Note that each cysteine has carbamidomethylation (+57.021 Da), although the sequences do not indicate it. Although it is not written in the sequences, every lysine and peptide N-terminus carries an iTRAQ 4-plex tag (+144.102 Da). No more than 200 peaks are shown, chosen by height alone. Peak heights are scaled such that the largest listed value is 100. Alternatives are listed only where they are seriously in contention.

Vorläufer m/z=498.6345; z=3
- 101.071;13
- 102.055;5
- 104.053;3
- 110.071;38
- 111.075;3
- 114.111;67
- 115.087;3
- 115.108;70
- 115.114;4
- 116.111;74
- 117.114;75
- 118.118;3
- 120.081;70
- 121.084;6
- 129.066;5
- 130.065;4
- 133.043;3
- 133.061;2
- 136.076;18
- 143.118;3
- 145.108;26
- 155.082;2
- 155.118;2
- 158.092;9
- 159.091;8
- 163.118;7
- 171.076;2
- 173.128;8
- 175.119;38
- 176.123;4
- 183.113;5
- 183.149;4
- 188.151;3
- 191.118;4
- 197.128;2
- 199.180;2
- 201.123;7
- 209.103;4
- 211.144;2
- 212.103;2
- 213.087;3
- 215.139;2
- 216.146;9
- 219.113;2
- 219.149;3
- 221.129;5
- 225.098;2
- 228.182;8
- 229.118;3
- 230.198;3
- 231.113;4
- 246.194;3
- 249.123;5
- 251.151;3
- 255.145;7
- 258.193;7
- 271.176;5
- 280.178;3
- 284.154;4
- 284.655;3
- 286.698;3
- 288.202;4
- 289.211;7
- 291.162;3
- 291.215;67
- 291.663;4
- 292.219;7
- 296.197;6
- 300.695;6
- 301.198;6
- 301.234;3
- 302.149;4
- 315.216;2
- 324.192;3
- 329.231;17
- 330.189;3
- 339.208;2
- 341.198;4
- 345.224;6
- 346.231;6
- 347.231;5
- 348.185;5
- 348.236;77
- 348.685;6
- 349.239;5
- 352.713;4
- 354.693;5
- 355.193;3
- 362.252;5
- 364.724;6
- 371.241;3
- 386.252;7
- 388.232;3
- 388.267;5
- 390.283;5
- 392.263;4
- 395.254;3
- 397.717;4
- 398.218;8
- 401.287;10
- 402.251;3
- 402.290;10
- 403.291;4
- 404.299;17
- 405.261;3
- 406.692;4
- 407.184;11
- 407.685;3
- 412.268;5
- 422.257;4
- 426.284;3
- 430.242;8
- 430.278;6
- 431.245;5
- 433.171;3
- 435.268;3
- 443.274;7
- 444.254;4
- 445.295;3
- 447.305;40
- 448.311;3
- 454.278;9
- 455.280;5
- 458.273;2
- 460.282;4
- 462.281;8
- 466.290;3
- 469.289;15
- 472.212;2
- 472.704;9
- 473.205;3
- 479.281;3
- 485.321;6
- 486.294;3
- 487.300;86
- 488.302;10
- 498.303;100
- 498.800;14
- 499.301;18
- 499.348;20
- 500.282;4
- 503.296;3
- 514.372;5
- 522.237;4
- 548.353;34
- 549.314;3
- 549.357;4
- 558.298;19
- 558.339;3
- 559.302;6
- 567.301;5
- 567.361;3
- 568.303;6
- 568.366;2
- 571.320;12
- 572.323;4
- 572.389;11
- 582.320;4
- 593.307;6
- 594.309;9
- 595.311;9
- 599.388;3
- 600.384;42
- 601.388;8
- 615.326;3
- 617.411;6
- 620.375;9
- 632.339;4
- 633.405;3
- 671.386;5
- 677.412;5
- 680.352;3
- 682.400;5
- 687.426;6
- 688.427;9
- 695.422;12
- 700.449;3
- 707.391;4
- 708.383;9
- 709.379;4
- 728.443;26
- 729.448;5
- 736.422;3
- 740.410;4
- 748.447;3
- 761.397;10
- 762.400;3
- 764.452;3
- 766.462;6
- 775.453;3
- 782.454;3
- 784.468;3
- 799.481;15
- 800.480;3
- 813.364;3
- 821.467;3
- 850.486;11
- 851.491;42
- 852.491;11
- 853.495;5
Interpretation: AITGIQAFTVGK
ID confidence: confident
Mods: only the fixed ones
Theoretical neutral mass: 1492.8857 Da
Error: -2.7 ppm
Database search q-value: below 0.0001
Source protein: Glutaryl-CoA dehydrogenase, mitochondrial (Gcdh, Q60759)
Residues: 427-438
Taxon: Mus musculus
Measured neutral mass: 1492.882 Da
Residues the ladder does not order: none
Assigned peaks:
291.215 → y1
348.236 → y2
447.305 → y3
548.353 → y4
695.422 → y5
766.462 → y6
216.146 → b1
329.231 → b2
430.278 → b3
487.300 → b4
600.384 → b5
728.443 → b6
799.481 → b7
677.412 → y5-H2O
339.208 → y5-H2O 2+
748.447 → y6-H2O
412.268 → b3-H2O
469.289 → b4-H2O
782.454 → b7-NH3
188.151 → a1
301.234 → a2
572.389 → a5
700.449 → a6
173.128 → internal TV-CO
183.113 → internal TV-H2O
191.118 → internal AF-CO
197.128 → internal IT-H2O
201.123 → internal TV
215.139 → internal IT
219.113 → internal AF
221.129 → internal FT-CO
231.113 → internal FT-H2O
249.123 → internal FT
101.071 → immonium Q
120.081 → immonium F
145.108 → whole tag
114.111 → reporter
115.108 → reporter
115.114 → reporter
116.111 → reporter
117.114 → reporter
118.118 → reporter iso1
121.084 → immonium F iso1
292.219 → y1 iso1
349.239 → y2 iso1
448.311 → y3 iso1
488.302 → b4 iso1
549.357 → y4 iso1
601.388 → b5 iso1
729.448 → b6 iso1
800.480 → b7 iso1

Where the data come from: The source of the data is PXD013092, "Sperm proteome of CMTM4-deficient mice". Sample origin: Mus musculus. Experimental condition: material: sperm; itraq mix: Cmtm4 knockout and wild type. Proteolysis: trypsin. Acquisition was done on Q Exactive.